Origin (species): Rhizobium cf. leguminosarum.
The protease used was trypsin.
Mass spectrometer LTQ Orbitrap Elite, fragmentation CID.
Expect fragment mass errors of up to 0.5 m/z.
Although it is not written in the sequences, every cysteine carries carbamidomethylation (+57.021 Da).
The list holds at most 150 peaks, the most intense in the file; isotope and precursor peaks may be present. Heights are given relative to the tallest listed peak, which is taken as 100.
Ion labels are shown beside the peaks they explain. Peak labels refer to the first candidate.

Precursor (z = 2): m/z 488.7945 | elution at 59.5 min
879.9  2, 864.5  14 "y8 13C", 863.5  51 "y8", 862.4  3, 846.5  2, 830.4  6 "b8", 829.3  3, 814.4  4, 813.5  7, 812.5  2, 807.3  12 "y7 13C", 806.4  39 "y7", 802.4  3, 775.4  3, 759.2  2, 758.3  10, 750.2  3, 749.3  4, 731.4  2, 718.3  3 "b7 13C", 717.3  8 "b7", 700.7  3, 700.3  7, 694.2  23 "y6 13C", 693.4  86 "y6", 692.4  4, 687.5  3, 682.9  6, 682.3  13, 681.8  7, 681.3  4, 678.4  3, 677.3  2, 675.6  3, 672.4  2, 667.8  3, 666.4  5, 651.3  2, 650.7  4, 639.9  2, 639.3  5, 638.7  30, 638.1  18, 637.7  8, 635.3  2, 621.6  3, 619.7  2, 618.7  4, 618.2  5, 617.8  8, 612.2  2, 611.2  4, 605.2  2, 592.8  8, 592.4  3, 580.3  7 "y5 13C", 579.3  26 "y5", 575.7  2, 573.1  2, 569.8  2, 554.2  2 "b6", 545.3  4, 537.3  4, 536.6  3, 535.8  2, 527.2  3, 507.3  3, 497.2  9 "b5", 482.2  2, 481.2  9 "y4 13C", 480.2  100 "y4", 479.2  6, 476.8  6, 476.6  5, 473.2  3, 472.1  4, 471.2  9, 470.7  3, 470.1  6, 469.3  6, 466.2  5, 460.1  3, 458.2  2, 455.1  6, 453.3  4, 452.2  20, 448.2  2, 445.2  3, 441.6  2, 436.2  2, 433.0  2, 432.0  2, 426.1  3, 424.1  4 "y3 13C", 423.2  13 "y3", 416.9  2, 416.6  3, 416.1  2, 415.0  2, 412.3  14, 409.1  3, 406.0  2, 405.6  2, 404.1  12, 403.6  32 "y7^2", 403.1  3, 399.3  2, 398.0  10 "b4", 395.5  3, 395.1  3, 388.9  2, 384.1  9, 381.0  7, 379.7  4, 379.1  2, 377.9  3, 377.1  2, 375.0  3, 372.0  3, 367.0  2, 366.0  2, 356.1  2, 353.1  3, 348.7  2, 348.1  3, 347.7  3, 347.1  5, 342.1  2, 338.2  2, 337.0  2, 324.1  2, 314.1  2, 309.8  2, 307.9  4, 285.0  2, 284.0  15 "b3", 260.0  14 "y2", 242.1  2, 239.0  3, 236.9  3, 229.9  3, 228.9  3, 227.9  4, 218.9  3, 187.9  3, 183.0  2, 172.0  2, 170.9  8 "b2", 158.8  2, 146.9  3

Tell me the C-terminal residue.
Lysine (K)

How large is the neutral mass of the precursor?
975.574 Da, calculated as (m/z − 1.00728) × 2.

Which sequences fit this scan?
* LGINVGYLK - firm, 99%

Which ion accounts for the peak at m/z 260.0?
The identity of the m/z 260.0 peak is y2: the last 2 residues (LK), charge 1+.

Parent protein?
DUF1134 domain-containing protein (ELI03_17145, A0A444PGS3, Rhizobium leguminosarum), residues 177 to 185; number of other genes with the same peptide: 2.

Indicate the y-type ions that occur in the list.
y2, y3, y4, y5, y6, y7 and y8.

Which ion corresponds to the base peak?
What appears at m/z 480.2 is y4, namely the last 4 residues (GYLK), charge 1+.